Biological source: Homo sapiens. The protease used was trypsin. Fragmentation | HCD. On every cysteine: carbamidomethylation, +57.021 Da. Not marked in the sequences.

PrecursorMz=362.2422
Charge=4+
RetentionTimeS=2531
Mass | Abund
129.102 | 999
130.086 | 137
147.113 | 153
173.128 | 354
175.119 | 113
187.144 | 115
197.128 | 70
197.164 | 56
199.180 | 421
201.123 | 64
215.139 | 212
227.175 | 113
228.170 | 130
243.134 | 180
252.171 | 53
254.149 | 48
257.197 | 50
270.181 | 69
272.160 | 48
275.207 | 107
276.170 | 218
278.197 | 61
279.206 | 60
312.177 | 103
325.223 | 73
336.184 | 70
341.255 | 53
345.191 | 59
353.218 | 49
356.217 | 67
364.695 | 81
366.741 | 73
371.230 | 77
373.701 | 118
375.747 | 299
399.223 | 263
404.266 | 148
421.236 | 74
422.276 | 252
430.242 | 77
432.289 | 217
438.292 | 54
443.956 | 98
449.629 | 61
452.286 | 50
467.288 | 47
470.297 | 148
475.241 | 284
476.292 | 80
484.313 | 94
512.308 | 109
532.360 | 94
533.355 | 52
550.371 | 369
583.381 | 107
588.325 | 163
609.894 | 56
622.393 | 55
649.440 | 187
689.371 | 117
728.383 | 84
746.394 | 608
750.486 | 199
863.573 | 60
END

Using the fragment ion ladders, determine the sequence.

Precursor record: m/z 362.2422 | charge 4+ | neutral mass 1444.940 Da.

Reading from the C-terminal end, the y series starts at water plus a proton (19.018):
y1 147.113: +128.095 = K
y2 275.207: +128.094 = K
y3 422.276: +147.069 = F
y4 550.371: +128.095 = K
y5 649.440: +99.069 = V
y6 750.486: +101.046 = T
y7 863.573: +113.087 = L/I
Remainder from the last y ion to MH+: 582.37 = a gap of unknown composition

b series read N-terminus first; origin at a proton (1.007):
b2 228.170: +227.163 = a gap consistent with K + V
b3 341.255: +113.085 = L/I
b4 470.297: +129.042 = E
b5 583.381: +113.084 = L/I

Together the steps give [227.163]LELLTVKFKK, with each open stretch written as its mass. Each L may be isoleucine.

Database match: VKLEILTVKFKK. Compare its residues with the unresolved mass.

Gap 227.163 -> VK (227.163)
Its calculated mass is 1444.938 Da, and the precursor gives 1444.940.

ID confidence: almost certain
Peak labels: 129.102 is y1-18 | 130.086 is y1-17 | 147.113 is y1 | 228.170 is b2 | 257.197 is y2-18 | 275.207 is y2 | 325.223 is y5(2+) | 341.255 is b3 | 353.218 is internal KLE-18 | 356.217 is internal LEI | 366.741 is y6-18(2+) | 371.230 is internal KLE | 375.747 is y6(2+) | 404.266 is y3-18 | 422.276 is y3 | 432.289 is y7(2+) | 449.629 is y11(3+) | 452.286 is b4-18 | 470.297 is b4 | 484.313 is internal KLEI | 532.360 is y4-18 | 550.371 is y4 | 583.381 is b5 | 609.894 is y10(2+) | 649.440 is y5 | 750.486 is y6 | 863.573 is y7